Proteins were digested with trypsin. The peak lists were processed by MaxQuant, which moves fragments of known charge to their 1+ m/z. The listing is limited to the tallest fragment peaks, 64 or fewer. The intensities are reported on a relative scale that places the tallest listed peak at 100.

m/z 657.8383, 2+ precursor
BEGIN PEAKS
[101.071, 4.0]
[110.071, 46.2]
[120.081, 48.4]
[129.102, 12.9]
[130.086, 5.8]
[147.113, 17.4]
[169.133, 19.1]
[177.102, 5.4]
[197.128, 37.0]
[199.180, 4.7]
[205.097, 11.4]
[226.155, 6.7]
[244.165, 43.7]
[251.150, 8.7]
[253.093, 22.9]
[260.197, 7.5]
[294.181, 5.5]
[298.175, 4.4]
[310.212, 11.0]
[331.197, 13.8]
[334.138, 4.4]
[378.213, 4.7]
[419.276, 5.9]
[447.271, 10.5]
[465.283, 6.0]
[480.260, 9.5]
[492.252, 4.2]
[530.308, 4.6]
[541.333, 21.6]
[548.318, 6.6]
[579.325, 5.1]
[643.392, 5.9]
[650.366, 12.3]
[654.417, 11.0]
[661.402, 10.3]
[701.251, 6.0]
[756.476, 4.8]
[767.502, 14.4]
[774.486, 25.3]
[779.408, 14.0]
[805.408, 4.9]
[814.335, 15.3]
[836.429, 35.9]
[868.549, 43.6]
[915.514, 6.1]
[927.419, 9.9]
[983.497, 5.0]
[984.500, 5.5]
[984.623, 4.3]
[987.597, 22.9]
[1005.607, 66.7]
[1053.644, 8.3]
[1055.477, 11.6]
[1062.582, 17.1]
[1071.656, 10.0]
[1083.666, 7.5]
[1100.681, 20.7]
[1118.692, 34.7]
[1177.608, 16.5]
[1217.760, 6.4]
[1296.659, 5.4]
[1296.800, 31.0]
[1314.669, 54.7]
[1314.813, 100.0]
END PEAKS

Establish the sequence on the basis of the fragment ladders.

Charge 2+ and m/z 657.8383 put the neutral mass of the precursor at 1313.662 Da.

y ions in order from the C-terminus, measured from water plus a proton (19.018):
y1 147.113: +128.095 = K
y2 260.197: +113.084 = L/I
y ion 915.514: +655.317 = residues not identified by this step
y ion 1062.582: +147.068 = F
y ion 1177.608: +115.026 = D
Whole peptide (MH+) minus the last y ion: 137.06 = H

The b series is read from the N-terminus and starts from a proton (1.007):
b2 253.093: +252.086 = a gap (could be D + H, in either order)
b ion 701.251: +448.158 = residues not identified by this step
b ion 814.335: +113.084 = L/I
b ion 927.419: +113.084 = L/I
b ion 1055.477: +128.058 = Q
End of the b ladder to MH+ - H2O: 241.18 = a gap (could be K + L/I, in either order)

b 701.251 plus y 915.514 differs from the neutral mass plus two protons by 301.09 = a gap (could be D + W, in either order)

Sequence with mass gaps: HDF<301.09>LLQLK. Read L as L or I.

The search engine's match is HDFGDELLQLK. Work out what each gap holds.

301.09 = GDE (calculated 301.091)
Peptide mass: 1313.662 Da (calculated).

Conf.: confident, 99%
Interpreted peaks:
* 101.071 = imm Q
* 110.071 = imm H
* 120.081 = imm F
* 129.102 = y1-H2O
* 130.086 = y1-NH3
* 147.113 = y1
* 253.093 = b2
* 260.197 = y2
* 701.251 = b6
* 814.335 = b7
* 915.514 = y8
* 927.419 = b8
* 1055.477 = b9
* 1062.582 = y9
* 1177.608 = y10
* 1314.669 = parent